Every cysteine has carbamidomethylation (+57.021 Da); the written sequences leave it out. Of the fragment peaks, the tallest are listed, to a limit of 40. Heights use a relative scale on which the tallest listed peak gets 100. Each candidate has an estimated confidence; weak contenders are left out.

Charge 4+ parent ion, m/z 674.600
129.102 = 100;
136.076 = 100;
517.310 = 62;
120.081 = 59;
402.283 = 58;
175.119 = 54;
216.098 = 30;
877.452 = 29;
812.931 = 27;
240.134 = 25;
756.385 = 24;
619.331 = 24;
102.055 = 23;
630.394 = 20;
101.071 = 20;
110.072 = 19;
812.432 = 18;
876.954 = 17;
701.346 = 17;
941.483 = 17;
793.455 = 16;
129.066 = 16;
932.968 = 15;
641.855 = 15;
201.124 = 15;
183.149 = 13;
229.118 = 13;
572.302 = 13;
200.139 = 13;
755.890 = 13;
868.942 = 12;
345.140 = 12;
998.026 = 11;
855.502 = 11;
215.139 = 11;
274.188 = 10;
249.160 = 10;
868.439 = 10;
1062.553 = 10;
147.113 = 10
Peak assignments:
* 175.12 = y1 +R
* 274.19 = y2 +V
* 402.28 = y3 +K
* 517.31 = y4 +D
* 630.39 = y5 +I
* 793.46 = y6 +Y
* 641.86 = y10 2+
* 756.39 = y12 2+ +ND
* 812.93 = y13 2+ +L
* 877.45 = y14 2+ +E
* 941.48 = y15 2+ +Q
* 998.03 = y16 2+ +L
* 216.10 = b2 +TN
* 345.14 = b3 +E
* 572.30 = b5 +KV
* 701.35 = b6 +E
* 868.44 = y14-H2O 2+
* 868.94 = y14-NH3 2+
* 932.97 = y15-NH3 2+
* 201.12 = int VE-CO
* 229.12 = int VE
* 101.07 = immonium Q
* 102.06 = immonium E
* 120.08 = immonium F
* 136.08 = immonium Y
Likeliest peptide: TNEKVELQELNDRFAN(deam)YIDKVR
Estimated confidence: 75%
Runners-up: TNEKVELQ(deam)ELNDRFANYIDKVR (15%); TNEKVELQELN(deam)DRFANYIDKVR (5%)
These differ only in where the modification sits.
Protein match: Vimentin (VIM, P08670)
Residues: 101-122
Observed mass: 2694.371 Da

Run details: Sample origin: Homo sapiens. The digesting enzyme was trypsin. Note that fragmentation was by HCD.